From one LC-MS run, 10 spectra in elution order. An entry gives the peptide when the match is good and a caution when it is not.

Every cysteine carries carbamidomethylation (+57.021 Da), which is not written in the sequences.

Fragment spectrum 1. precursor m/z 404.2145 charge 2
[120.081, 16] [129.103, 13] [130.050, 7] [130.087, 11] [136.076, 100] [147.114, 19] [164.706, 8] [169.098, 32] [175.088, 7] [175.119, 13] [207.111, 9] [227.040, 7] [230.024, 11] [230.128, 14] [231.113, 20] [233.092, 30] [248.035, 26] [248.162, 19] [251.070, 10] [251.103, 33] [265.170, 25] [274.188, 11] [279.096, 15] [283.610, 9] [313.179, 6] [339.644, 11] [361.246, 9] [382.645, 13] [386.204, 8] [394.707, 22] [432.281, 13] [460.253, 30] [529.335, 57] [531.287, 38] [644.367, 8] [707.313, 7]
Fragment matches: 129.103 is y1-H2O, 130.087 is y1-NH3, 136.076 is immonium Y, 147.114 is y1, 169.098 is internal PA, 248.162 is y2, 251.103 is a2, 265.170 is y5^2, 279.096 is b2, 361.246 is y3, 432.281 is y4, 529.335 is y5, 644.367 is y6
Match: YDPAITK [firm, 98%]
Modified residues: none
Chemical formula: C37H58N8O12
Neutral mass: 806.414 Da

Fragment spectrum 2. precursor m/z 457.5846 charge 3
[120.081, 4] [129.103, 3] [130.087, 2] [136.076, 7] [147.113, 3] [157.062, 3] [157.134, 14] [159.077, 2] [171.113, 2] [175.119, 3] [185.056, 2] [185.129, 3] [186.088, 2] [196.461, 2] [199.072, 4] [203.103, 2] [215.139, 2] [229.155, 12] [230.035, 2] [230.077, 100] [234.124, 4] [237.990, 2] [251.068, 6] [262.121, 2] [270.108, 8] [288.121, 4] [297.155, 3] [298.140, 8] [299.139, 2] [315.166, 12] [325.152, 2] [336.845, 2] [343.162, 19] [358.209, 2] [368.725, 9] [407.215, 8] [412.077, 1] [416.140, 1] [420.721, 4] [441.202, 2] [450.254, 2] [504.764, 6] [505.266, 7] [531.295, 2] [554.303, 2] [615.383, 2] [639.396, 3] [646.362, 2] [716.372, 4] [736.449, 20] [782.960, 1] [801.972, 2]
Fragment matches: 129.103 is y1-H2O, 130.087 is y1-NH3, 136.076 is immonium Y, 147.113 is y1, 157.134 is a2, 171.113 is y3^2, 185.129 is b2, 368.725 is y7^2, 450.254 is y8^2, 639.396 is y6, 736.449 is y7
Match: ALDTAYPAARPPK [fair, 75%]
Neutral mass: 1369.732 Da

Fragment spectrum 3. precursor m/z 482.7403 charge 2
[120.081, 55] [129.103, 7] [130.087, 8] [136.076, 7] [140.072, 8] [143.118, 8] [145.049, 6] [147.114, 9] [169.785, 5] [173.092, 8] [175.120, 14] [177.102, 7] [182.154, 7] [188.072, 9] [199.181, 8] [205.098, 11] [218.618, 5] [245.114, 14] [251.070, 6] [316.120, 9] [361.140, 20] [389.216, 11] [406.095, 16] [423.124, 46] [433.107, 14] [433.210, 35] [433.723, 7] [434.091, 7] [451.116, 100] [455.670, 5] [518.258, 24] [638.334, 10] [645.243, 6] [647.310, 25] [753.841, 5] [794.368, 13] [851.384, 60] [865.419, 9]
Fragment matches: 120.081 is immonium F, 143.118 is a2, 175.120 is y1, 389.216 is y3, 518.258 is y4, 647.310 is y5, 794.368 is y6, 851.384 is y7
Match: LGFEEVDR [firm, 98%]
Modified residues: none
Chemical formula: C42H65N11O15
Neutral mass: 963.466 Da

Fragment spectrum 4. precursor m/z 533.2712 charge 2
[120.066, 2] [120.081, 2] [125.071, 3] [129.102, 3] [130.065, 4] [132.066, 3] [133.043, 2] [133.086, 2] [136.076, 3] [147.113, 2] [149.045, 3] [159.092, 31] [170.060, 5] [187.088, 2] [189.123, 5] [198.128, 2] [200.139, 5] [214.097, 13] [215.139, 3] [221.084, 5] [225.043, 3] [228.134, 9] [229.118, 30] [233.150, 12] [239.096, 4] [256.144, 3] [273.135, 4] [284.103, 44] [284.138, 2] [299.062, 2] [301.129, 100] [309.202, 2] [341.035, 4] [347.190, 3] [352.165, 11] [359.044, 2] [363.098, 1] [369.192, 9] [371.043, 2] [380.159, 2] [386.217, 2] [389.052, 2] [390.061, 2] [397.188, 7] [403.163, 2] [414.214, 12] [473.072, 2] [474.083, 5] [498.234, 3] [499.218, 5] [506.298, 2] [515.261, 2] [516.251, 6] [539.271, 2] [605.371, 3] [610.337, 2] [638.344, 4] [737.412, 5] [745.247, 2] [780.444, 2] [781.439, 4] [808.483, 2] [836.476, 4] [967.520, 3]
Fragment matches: none
Match: no reliable match
Neutral mass: 1064.528 Da

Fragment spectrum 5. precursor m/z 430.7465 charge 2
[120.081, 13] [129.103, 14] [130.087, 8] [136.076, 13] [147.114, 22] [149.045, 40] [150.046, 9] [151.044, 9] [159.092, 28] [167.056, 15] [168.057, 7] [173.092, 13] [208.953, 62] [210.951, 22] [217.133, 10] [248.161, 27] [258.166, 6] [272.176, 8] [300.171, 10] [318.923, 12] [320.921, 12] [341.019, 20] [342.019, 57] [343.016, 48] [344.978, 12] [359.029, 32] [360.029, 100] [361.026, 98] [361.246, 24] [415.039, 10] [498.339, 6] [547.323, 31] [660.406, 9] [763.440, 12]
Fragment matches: 129.103 is y1-H2O, 130.087 is y1-NH3, 147.114 is y1, 159.092 is immonium W, 173.092 is a2, 248.161 is y2, 361.246 is y3, 547.323 is y4, 660.406 is y5
Match: EAIWLTK [good, 90%]
Modified residues: none
Chemical formula: C41H65N9O11
Neutral mass: 859.478 Da

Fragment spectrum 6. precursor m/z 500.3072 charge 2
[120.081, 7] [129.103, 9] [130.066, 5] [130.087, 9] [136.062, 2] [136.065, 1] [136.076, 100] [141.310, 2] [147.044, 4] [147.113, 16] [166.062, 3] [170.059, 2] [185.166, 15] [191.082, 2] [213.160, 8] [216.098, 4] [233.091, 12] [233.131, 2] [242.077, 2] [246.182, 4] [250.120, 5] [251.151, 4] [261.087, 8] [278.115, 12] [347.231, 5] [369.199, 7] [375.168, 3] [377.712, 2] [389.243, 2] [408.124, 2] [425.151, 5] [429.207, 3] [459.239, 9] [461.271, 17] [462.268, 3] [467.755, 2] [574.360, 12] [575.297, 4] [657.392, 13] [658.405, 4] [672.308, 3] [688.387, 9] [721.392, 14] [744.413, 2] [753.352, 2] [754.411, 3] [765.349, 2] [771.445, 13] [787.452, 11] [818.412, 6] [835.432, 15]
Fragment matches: 129.103 is y1-H2O, 130.087 is y1-NH3, 147.113 is y1, 185.166 is a2, 213.160 is b2, 389.243 is y3, 575.297 is y5, 688.387 is y6, 787.452 is y7
Match: VLVIADLEK [good, 85%]
Modified residues: none
Chemical formula: C46H82N10O14
Neutral mass: 998.600 Da

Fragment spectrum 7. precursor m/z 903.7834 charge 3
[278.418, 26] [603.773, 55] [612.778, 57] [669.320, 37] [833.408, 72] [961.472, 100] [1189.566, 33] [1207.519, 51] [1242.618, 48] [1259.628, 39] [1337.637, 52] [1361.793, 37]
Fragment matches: 603.773 is b11-H2O^2, 612.778 is b11^2, 669.320 is b12^2, 833.408 is y7, 961.472 is y8, 1207.519 is b11-NH3, 1242.618 is y11-NH3, 1259.628 is y11, 1337.637 is b12
Match: QVVNDLHDSSEILANIQDQSSLQR [tentative, 60%]
Neutral mass: 2708.328 Da

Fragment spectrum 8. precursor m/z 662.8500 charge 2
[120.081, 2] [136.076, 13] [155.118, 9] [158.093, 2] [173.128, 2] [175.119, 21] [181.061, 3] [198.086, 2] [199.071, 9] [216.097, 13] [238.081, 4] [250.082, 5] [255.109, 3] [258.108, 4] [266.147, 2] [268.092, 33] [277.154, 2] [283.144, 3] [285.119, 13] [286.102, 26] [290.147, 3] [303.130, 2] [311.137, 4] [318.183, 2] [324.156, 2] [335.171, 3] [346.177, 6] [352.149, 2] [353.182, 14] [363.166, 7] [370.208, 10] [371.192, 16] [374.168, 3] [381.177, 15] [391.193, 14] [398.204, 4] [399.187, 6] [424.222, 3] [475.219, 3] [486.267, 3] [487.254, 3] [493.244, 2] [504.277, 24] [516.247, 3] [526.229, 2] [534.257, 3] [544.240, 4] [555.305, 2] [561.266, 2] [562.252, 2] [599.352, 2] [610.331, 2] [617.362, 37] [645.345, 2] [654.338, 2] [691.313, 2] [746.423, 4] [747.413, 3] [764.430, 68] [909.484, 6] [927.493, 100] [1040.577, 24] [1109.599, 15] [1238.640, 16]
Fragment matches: 120.081 is immonium F, 198.086 is b2-H2O, 199.071 is b2-NH3, 216.097 is b2, 335.171 is a3, 346.177 is internal FPT, 363.166 is b3, 493.244 is internal FPTF, 544.240 is b5-NH3, 555.305 is y9^2, 561.266 is b5, 599.352 is y5-H2O, 610.331 is y10-H2O^2, 617.362 is y5, 654.338 is prec-NH3^2, 691.313 is b6-NH3, 746.423 is y6-H2O, 764.430 is y6, 1109.599 is y9
Match: SQFPTFNLKDK [speculative, 20%]; or SQFPTFLNKDK [speculative, 15%]
Two adjacent residues could be the other way round.
Neutral mass: 1323.685 Da

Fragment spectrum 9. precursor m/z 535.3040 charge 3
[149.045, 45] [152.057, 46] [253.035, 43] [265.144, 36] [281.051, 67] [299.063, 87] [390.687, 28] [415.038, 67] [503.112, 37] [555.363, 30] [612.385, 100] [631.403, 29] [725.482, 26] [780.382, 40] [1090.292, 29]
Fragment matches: 390.687 is b6^2, 555.363 is y5, 612.385 is y6, 780.382 is b6
Match: LRDTFM(ox)VLGLLGPR [tentative, 60%]
Neutral mass: 1602.890 Da

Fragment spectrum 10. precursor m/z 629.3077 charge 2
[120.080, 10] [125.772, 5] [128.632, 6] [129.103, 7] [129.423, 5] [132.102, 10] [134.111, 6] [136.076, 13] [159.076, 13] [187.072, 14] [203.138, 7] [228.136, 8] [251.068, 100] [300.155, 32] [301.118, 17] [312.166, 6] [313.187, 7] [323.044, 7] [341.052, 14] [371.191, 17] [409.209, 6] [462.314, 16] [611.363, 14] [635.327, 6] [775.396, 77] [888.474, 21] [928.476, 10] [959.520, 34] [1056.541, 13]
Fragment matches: none
Match: no reliable match
Neutral mass: 1256.601 Da

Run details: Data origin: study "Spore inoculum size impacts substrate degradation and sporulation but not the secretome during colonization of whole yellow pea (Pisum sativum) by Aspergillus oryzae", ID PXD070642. The study's record names Lathyrus oleraceus and Aspergillus oryzae RIB40. The study asks how spore inoculum size affects solid-state fermentation of whole yellow pea by Aspergillus oryzae, grown for 7 days. Aqueous extracts of colonized peas from different inoculum sizes were compared by secretome proteomics, alongside enzyme assays, colonization, biomass loss and sporulation. Conditions of this sample: material: aqueous extract of colonized pea; time: 7 days; medium: whole yellow pea (solid-state fermentation). The proteins underwent trypsin digestion. Instrument = Orbitrap Exploris 480.